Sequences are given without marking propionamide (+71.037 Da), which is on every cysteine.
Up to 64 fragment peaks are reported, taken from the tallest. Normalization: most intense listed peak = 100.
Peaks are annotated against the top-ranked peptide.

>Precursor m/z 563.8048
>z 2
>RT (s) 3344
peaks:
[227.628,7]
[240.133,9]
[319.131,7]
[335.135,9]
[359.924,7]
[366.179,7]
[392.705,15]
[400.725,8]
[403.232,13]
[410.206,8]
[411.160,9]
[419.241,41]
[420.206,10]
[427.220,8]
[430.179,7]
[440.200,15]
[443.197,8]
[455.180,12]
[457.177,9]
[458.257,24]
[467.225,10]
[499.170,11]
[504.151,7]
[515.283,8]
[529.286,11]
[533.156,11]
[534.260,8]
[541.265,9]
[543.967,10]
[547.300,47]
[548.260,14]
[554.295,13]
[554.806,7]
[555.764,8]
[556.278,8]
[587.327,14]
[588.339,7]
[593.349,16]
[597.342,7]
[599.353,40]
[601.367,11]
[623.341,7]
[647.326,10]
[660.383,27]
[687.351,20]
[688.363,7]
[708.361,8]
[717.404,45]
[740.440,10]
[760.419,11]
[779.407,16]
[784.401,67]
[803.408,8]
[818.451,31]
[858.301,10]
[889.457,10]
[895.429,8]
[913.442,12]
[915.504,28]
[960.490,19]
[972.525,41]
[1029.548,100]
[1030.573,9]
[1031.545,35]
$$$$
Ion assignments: 1029.548 [y10]; 547.300 [y4]; 717.404 [y6]; 972.525 [y9]; 419.241 [y3]; 818.451 [y7]; 915.504 [y8]; 660.383 [y5]; 458.257 [y8²⁺]; 529.286 [y4-H2O]; 467.225 [b6]; 515.283 [y10²⁺]; 400.725 [y7-H2O²⁺]; 708.361 [b8]; 410.206 [b5]
Proposed sequence: PGGPTGLQPFR
Estimated probability: 99%
Mods: none | Precursor error: +1.7 ppm | Intensity explained: 42% | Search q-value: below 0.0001 | From protein: Kelch repeat and BTB domain-containing protein 11 (KBTBD11, O94819) | Location: 544-554 | Precursor neutral mass: 1125.595 Da | Specificity: one end was not made by the enzyme | Order not fixed by the main ion series: P9-R11

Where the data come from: The sample originates from Homo sapiens. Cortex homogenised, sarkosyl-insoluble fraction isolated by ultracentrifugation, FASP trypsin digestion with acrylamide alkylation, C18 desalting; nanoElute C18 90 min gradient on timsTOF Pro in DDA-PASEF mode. Conditions of this sample: material: cerebral cortex; clinical group: chronic traumatic encephalopathy; extract: sarkosyl-insoluble fraction. Enzyme: trypsin. The experiment used timsTOF Pro as its mass spectrometer.